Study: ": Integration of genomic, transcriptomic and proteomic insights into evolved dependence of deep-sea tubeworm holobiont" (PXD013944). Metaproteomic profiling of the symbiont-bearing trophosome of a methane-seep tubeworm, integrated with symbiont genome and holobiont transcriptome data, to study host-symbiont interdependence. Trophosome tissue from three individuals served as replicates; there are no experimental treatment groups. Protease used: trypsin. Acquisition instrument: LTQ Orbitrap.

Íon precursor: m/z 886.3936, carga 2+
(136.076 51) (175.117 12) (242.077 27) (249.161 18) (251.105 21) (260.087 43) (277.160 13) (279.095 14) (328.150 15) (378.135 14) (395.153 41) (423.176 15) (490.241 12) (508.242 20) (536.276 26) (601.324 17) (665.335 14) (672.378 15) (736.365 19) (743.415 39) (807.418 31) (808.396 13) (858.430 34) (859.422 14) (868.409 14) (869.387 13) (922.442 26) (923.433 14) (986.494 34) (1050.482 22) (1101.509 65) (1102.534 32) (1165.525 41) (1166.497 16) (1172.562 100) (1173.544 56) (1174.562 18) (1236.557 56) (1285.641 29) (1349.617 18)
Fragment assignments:
y1: 175.117
y4: 536.276
y5: 665.335
y6: 736.365
y7: 807.418
y8: 922.442
y9: 1050.482
y10: 1165.525
y11: 1236.557
y12: 1349.617
b3: 260.087
y8-CH4SO: 858.430
y9-CH4SO: 986.494
y10-CH4SO: 1101.509
y12-CH4SO: 1285.641
b3-H2O: 242.077
imm Y: 136.076
Peptide candidates:
#1 GSDYLADQDAAEIM[+15.9949]TR (confident)
Modifications: oxidation on M14
Formula: C72H114N20O30S
Precursor mass error: -0.2 ppm
Cleavages seen: 11 of 15
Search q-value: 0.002